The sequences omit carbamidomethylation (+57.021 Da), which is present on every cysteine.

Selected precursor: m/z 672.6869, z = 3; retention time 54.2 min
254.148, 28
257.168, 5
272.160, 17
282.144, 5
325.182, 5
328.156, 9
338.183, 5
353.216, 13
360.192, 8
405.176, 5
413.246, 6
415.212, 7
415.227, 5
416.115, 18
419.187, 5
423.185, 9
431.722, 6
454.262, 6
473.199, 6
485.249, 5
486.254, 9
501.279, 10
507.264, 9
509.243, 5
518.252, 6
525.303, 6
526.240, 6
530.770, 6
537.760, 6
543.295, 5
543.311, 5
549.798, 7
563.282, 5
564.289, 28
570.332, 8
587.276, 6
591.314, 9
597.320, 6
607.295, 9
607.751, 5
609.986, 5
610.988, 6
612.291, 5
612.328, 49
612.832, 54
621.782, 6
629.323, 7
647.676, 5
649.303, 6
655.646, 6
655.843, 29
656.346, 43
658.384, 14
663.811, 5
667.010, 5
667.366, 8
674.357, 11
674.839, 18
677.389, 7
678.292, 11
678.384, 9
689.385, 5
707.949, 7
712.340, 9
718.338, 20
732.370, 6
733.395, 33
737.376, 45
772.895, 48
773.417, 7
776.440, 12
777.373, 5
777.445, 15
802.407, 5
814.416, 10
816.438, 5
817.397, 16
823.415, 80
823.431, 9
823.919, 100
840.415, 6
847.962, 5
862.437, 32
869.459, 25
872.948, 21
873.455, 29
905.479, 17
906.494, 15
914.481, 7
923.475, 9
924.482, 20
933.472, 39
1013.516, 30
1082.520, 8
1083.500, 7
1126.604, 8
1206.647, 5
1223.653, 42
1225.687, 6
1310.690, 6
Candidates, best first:
* GITVTAYSPLGSPDRPWAK (0.99)
Elemental formula: C92H142N24O27 | Calculated mass: 2015.0476 Da | Observed mass: 2015.039 Da | Order not shown by the fragments: G1-I2, G11-S12, P13-R15, P16-K19
Fragment assignments:
- 501.279: y4
- 869.459: y7
- 1013.516: y9
- 507.264: y9²⁺
- 1126.604: y10
- 1223.653: y11
- 612.328: y11²⁺
- 1310.690: y12
- 655.843: y12²⁺
- 737.376: y13²⁺
- 772.895: y14²⁺
- 823.415: y15²⁺
- 872.948: y16²⁺
- 923.475: y17²⁺
- 272.160: b3
- 543.311: b6
- 814.416: y15-H2O²⁺
- 914.481: y17-H2O²⁺
- 254.148: b3-H2O
- 353.216: b4-H2O
- 454.262: b5-H2O
- 525.303: b6-H2O
- 667.010: p-NH3³⁺
- 423.185: internal TAYS
- 612.832: y11²⁺ 13C
- 656.346: y12²⁺ 13C
- 823.919: y15²⁺ 13C
- 873.455: y16²⁺ 13C

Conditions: In terms of species, the sample is from Homo sapiens. The proteins were cleaved with trypsin. Which instrument? autoflex.